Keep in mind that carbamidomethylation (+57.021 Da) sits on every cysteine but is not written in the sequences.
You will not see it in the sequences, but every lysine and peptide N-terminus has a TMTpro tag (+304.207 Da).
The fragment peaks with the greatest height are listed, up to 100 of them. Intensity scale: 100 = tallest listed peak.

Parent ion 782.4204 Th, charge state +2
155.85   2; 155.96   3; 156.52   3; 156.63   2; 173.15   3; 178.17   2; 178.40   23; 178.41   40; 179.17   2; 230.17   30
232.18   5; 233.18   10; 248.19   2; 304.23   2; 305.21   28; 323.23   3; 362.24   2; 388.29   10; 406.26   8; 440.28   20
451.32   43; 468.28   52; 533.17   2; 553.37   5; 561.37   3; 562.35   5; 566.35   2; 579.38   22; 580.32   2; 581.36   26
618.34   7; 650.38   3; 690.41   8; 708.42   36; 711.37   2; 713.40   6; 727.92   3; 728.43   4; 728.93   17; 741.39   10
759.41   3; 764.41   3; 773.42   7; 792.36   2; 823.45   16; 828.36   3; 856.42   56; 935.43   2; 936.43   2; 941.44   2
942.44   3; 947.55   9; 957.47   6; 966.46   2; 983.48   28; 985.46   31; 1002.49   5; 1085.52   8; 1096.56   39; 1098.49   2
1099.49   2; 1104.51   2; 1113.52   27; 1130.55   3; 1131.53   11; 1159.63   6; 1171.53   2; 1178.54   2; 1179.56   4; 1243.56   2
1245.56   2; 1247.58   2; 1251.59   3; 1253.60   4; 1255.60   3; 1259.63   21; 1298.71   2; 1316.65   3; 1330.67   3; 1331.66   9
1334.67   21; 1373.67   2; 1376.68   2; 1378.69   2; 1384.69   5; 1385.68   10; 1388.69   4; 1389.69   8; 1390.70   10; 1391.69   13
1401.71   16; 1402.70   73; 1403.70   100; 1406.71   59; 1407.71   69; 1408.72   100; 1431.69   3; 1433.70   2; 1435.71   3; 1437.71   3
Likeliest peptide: YLCDEQK [0.99]
Modifications: only the fixed ones | Molecular formula: C56[13C]14H112N12[15N]4O21S | Calculated mass: 1562.8260 Da | Precursor mass error: +0.2 ppm | Backbone bonds with an ion: 6 of 6 | Taxon: Homo sapiens | Neutral mass: 1562.826 Da | Residues the ladder does not order: none
Annotation:
mz,ion
451.32,y1
579.38,y2
708.42,y3
823.45,y4
983.48,y5
1096.56,y6
468.28,b1
581.36,b2
741.39,b3
856.42,b4
985.46,b5
1113.52,b6
561.37,y2-H2O
562.35,y2-NH3
690.41,y3-H2O
966.46,y5-NH3
440.28,a1
553.37,a2
713.40,a3
957.47,a5
1085.52,a6
773.42,precursor-H2O++
533.17,int CDEQ
305.21,cleaved tag

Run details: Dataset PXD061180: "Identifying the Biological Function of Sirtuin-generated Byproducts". This sample is of Homo sapiens origin. Conditions of this sample: strain: HCT116; material: cell lysate; extract: soluble fraction after 48-58 °C heat gradient; multiplexed treatments: water control, O-acetyl-ADP-ribose, ADP-ribose, nicotinamide, NAD, AMP (1 mM each). Protein digestion was performed with trypsin. Spectra were recorded on Orbitrap Fusion Lumos using HCD fragmentation.